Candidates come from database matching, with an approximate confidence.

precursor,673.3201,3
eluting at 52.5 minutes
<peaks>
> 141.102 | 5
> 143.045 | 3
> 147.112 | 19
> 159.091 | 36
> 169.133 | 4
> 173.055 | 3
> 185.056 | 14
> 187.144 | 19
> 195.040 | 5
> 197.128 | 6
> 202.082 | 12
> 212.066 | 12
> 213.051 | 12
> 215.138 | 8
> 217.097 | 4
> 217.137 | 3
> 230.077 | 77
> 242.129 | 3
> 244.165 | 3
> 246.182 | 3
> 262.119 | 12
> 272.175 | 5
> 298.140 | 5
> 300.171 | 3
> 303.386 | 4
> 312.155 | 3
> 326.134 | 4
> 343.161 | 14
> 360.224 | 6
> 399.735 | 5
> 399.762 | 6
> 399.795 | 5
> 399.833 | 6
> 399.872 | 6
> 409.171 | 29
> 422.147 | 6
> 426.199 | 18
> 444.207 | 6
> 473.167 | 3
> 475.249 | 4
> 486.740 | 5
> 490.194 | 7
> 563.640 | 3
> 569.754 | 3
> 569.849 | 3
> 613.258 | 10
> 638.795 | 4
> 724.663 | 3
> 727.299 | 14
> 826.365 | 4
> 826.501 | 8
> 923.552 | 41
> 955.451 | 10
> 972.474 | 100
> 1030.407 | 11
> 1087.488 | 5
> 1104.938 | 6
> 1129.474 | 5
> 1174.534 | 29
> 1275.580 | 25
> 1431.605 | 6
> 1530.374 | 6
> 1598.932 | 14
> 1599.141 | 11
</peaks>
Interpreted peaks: 147.112 [y1] | 246.182 [y2] | 360.224 [y3] | 475.249 [y4] | 972.474 [y8] | 486.740 [y8++] | 1174.534 [y10] | 1275.580 [y11] | 230.077 [b2] | 343.161 [b3] | 444.207 [b4] | 955.451 [y8-NH3] | 212.066 [b2-H2O] | 213.051 [b2-NH3] | 326.134 [b3-NH3] | 426.199 [b4-H2O] | 202.082 [a2] | 187.144 [int(LT-CO)] | 197.128 [int(LT-H2O)] | 215.138 [int(LT)] | 272.175 [int(LW-CO)] | 300.171 [int(LW)] | 490.194 [int(WTSD)] | 613.258 [int(PERDD)] | 727.299 [int(PERDDN)] | 159.091 [immonium W]
Potential peptides:
#1 DNLTLWTSDPERDDNVK | confident, 99%
PTMs: none
Intensity explained: 63%
Protein match: 14-3-3 epsilon (Q9U491)
Protein positions: 226-242
Organism: Schistosoma mansoni
Precursor neutral mass: 2016.938 Da

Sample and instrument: The sample was taken from Schistosoma mansoni. Dissected worm fragments were sonicated, denatured with RapiGest, reduced, alkylated and trypsin-digested; 700 ng of peptides per run were separated over a 90 min gradient on a Q Exactive HF in positive mode with Top16 DDA. Sample conditions: material: esophageal fragment of adult worm; time: adult, 45 days after mouse infection. Cleaved with trypsin. Acquisition instrument: Q Exactive HF.